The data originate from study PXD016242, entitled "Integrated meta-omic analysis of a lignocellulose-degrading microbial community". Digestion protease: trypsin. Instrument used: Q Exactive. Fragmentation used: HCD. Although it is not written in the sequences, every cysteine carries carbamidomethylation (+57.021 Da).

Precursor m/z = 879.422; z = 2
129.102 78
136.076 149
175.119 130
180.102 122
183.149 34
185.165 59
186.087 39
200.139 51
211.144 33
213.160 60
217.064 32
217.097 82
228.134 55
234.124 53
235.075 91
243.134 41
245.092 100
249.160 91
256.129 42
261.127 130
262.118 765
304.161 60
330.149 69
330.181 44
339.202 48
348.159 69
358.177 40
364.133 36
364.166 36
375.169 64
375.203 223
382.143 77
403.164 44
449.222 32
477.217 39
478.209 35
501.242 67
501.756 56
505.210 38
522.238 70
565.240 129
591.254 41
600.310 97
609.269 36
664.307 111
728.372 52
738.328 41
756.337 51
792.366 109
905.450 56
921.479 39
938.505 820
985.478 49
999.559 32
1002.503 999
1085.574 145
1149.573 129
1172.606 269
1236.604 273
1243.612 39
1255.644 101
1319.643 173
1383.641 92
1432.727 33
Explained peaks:
ion	m/z
y1 +R	175.119
y2 +E	304.161
y4 +NM[+15.9949]	565.240
y5 +V	664.307
y6 +Q	792.366
y7 +L	905.450
y8 +P	1002.503
y8^2	501.756
y9 +F	1149.573
y10 +S	1236.604
y11 +M[+15.9949]	1383.641
b2 +FN	262.118
b3 +I	375.203
b4 +M[+15.9949]	522.238
b5 +S	609.269
b6 +F	756.337
y4-CH4SO	501.242
y5-CH4SO	600.310
y6-CH4SO	728.372
y8-CH4SO	938.505
y8-NH3	985.478
y9-CH4SO	1085.574
y10-CH4SO	1172.606
y11-CH4SO	1319.643
y12-CH4SO	1432.727
b2-NH3	245.092
b3-NH3	358.177
b4-NH3	505.210
b5-H2O	591.254
b6-H2O	738.328
a2	234.124
internal PL-CO	183.149
internal NI-CO	200.139
internal PL	211.144
internal M[+15.9949]S-H2O	217.064
internal NI	228.134
internal M[+15.9949]S	235.075
internal IM[+15.9949]	261.127
internal IM[+15.9949]S-H2O	330.149
internal PLQ	339.202
internal IM[+15.9949]S	348.159
internal M[+15.9949]SF-H2O	364.133
internal NIM[+15.9949]	375.169
internal M[+15.9949]SF	382.143
Leading candidate: FNIM[+15.9949]SFPLQVNM[+15.9949]ER
Assignment confidence: 99%
PTMs: oxidation on M4 and oxidation on M12
Formula: C77H120N20O23S2
Monoisotopic mass: 1756.8277 Da
Intensity explained: 84%
Source protein: Lipoprotein (Cthe_1098, A3DEF1)
Order taken from the database: F1-N2, N11-M12